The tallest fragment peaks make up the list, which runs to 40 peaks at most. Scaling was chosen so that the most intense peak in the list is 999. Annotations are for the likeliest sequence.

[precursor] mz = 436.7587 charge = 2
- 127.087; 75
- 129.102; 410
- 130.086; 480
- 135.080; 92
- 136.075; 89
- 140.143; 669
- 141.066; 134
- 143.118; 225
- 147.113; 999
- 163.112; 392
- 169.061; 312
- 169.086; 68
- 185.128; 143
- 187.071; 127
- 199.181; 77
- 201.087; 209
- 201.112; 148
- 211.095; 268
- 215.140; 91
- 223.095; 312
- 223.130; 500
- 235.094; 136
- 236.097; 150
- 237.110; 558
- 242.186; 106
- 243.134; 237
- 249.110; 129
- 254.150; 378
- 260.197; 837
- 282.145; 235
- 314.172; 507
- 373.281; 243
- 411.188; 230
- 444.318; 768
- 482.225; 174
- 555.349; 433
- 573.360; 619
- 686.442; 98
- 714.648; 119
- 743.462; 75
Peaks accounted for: y1-H2O (129.102), y1-NH3 (130.086), y1 (147.113), b2-H2O (169.061), internal-AL (185.128), b2 (187.071), internal-Q(deam)A (201.087), internal-LQ(deam)-CO (215.140), y2-H2O (242.186), internal-LQ(deam) (243.134), y2 (260.197), b3-H2O (282.145), internal-LQ(deam)A (314.172), y3 (373.281), b4-H2O (411.188), y4 (444.318), b5-H2O (482.225), y5 (573.360), y6 (686.442), y7 (743.462)
Peptide matches:
- EGLQ(deam)ALLK	99%
Formula: C39H69N9O13
Monoisotopic mass: 871.5015 Da
Precursor error: +1.6 ppm
Explained intensity: 58%
Backbone bonds with an ion: 7 of 7
Protein match: Small ribosomal subunit protein uS3 (rpsC, Q31L13)
Protein's organism: Synechococcus elongatus
Observed mass: 871.503 Da
Order not shown by the fragments: none

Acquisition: The analysed material came from Synechococcus elongatus PCC 7942 = FACHB-805. Digestion was done with trypsin. The instrument used was Q Exactive. Charge deconvolution was applied to those fragments whose charge was readable.